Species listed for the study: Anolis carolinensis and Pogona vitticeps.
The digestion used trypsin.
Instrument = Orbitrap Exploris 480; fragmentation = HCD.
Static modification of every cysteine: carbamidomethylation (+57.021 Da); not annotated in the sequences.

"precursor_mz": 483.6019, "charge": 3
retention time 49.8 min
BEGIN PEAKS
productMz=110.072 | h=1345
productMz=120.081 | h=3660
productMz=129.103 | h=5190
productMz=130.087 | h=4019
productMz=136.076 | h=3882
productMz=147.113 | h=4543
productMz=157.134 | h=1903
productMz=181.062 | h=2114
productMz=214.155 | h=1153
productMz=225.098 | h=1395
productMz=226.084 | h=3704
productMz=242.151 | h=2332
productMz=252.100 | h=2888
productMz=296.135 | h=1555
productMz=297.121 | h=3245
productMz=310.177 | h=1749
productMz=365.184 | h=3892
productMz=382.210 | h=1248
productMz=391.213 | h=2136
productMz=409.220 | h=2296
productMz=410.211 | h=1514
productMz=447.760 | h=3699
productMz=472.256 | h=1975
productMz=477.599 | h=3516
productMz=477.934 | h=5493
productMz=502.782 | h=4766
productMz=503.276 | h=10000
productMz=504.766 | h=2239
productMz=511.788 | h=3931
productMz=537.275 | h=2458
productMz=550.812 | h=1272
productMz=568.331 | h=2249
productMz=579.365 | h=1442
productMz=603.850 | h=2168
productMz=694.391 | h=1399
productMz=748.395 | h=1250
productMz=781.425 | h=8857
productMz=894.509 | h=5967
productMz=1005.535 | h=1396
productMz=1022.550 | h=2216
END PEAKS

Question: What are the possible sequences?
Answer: QNALQLSDRLYK
Reliability: 0.99

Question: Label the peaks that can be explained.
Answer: 129.103 y1-H2O, 130.087 y1-NH3, 136.076 immonium Y, 147.113 y1, 214.155 int(LQ-CO), 225.098 b2-H2O, 226.084 b2-NH3, 242.151 int(LQ), 296.135 b3-H2O, 297.121 b3-NH3, 310.177 y2, 382.210 y6-H2O(2+), 391.213 y6(2+), 409.220 b4-H2O, 410.211 b4-NH3, 447.760 y7(2+), 472.256 int(LSDR), 477.599 precursor-H2O(3+), 477.934 precursor-NH3(3+), 502.782 y8-H2O(2+), 503.276 y8-NH3(2+), 504.766 b9-H2O(2+), 511.788 y8(2+), 537.275 b5-H2O, 568.331 y9(2+), 579.365 y4, 603.850 y10(2+), 694.391 y5, 781.425 y6, 894.509 y7, 1005.535 y8-NH3